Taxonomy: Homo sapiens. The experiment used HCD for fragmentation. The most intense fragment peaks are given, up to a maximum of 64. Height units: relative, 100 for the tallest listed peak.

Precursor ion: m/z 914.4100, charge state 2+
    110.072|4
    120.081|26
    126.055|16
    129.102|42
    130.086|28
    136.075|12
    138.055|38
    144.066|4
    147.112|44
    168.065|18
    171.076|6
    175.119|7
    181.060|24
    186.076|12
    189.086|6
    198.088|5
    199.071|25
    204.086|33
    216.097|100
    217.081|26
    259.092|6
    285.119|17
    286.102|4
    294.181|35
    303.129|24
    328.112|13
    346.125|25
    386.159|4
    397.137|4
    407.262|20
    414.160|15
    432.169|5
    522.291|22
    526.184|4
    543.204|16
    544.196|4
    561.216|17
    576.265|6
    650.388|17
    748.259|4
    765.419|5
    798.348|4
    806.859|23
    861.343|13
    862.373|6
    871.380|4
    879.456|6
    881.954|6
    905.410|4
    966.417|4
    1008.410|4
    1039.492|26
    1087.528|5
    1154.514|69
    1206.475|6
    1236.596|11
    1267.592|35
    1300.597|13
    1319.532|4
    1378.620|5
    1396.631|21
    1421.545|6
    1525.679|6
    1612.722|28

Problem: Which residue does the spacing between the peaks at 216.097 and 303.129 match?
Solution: Gap of 87.032 observed, consistent with residue mass 87.032 for serine (S).

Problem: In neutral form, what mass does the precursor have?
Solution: 1826.805 Da, from (m/z − 1.00728) × 2.

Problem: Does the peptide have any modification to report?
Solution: Yes, it bears carbamidomethylation on C8.

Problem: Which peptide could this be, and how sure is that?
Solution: SQSEEIDC(cam)NDKDLFK [very high]

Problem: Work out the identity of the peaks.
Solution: 120.081 -> imm F, 129.102 -> y1-H2O, 130.086 -> y1-NH3, 147.112 -> y1, 189.086 -> internal SE-CO, 198.088 -> b2-H2O, 199.071 -> b2-NH3, 216.097 -> b2, 217.081 -> internal SE, 259.092 -> internal EE, 285.119 -> b3-H2O, 286.102 -> b3-NH3, 294.181 -> y2, 303.129 -> b3, 328.112 -> internal SEE-H2O, 346.125 -> internal SEE, 407.262 -> y3, 414.160 -> b4-H2O, 432.169 -> b4, 522.291 -> y4, 543.204 -> b5-H2O, 561.216 -> b5, 650.388 -> y5, 765.419 -> y6, 798.348 -> y13-NH3++, 806.859 -> y13++, 862.373 -> y14-NH3++, 879.456 -> y7, 905.410 -> parent-H2O++, 1039.492 -> y8, 1154.514 -> y9, 1267.592 -> y10, 1378.620 -> y11-H2O, 1396.631 -> y11, 1421.545 -> b12, 1525.679 -> y12, 1612.722 -> y13

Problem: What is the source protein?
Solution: Kininogen-1 (KNG1, P01042), residues 21 to 35.

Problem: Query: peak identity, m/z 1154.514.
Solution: The peak at m/z 1154.514 comes from y9, that is, the last 9 residues (DCNDKDLFK), charge 1+.